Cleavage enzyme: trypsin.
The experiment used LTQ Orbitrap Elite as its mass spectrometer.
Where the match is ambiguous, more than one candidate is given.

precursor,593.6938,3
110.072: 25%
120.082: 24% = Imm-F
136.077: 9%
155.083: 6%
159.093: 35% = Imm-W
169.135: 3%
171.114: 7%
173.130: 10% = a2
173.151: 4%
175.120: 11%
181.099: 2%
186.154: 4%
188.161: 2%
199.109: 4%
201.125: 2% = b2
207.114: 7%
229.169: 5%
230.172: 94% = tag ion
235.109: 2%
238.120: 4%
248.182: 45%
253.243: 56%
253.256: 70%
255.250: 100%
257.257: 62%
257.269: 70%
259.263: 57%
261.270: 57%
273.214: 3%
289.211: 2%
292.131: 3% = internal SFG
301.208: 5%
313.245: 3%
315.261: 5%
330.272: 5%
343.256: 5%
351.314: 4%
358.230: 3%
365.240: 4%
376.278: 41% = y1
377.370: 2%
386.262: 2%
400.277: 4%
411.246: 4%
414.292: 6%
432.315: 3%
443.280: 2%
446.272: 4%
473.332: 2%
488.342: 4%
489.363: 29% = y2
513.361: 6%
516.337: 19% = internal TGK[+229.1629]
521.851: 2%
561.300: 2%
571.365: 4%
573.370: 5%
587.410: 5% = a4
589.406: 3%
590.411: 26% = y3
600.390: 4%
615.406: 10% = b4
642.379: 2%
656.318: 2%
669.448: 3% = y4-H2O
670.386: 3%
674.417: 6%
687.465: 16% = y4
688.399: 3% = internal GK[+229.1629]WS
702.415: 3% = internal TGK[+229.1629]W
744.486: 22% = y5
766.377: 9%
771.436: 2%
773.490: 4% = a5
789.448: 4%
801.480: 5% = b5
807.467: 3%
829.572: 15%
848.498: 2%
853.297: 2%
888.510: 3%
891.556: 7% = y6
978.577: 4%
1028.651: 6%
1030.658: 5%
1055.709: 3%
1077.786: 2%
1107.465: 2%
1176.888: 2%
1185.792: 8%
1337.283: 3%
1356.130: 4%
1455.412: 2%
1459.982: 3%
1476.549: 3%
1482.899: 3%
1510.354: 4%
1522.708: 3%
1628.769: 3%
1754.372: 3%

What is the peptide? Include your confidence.
VTGK[+229.1629]WSFGPTLK[+229.1629]
Conf.: 99%

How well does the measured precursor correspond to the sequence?
Theoretical m/z = 593.6905, thus error = +5.6 ppm.

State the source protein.
Vitellogenin (MGAL_10B083961, A0A8B6F3S5), residues 933 to 944.